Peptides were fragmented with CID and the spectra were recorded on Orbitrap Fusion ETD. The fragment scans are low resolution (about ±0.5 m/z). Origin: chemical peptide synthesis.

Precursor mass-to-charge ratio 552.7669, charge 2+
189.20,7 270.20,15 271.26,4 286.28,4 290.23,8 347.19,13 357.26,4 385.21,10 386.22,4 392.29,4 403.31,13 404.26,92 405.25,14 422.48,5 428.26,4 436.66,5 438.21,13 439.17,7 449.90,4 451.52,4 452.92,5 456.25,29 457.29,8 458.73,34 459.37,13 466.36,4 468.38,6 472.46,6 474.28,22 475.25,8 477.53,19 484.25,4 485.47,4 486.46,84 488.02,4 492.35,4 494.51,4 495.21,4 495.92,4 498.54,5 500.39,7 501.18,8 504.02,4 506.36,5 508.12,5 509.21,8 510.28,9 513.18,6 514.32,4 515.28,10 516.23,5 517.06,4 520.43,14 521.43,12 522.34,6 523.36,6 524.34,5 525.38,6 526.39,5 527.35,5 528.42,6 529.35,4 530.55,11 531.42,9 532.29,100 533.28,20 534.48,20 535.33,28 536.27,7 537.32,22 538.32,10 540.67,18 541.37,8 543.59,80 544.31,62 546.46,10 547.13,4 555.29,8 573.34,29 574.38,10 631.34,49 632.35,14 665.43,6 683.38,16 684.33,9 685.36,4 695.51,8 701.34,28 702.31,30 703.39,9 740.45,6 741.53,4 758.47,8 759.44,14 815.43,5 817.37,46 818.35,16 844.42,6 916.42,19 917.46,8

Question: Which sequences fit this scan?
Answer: STVDAVQGGRD
Match confidence: firm

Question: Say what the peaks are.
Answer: b2 at 189.20; b3-H2O at 270.20; y2 at 290.23; y3 at 347.19; b4-H2O at 385.21; b4 at 403.31; y4 at 404.26; y4 isotope at 405.25; b5-H2O at 456.25; b5-H2O isotope at 457.29; y9 2+ at 458.73; b5 at 474.28; b5 isotope at 475.25; b10 2+ at 486.46; y5-NH3 at 515.28; y5 at 532.29; y5 isotope at 533.28; parent-H2O 2+ at 543.59; b6-H2O at 555.29; b6 at 573.34; b6 isotope at 574.38; y6 at 631.34; y6 isotope at 632.35; b7-H2O at 683.38; b7 at 701.34; y7 at 702.31; y7 isotope at 703.39; b8-H2O at 740.45; b8 at 758.47; b9 at 815.43; y8 at 817.37; y8 isotope at 818.35; y9 at 916.42; y9 isotope at 917.46

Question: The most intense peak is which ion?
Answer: The peak at m/z 532.29 belongs to y5, i.e. the last 5 residues (QGGRD), charge 1+.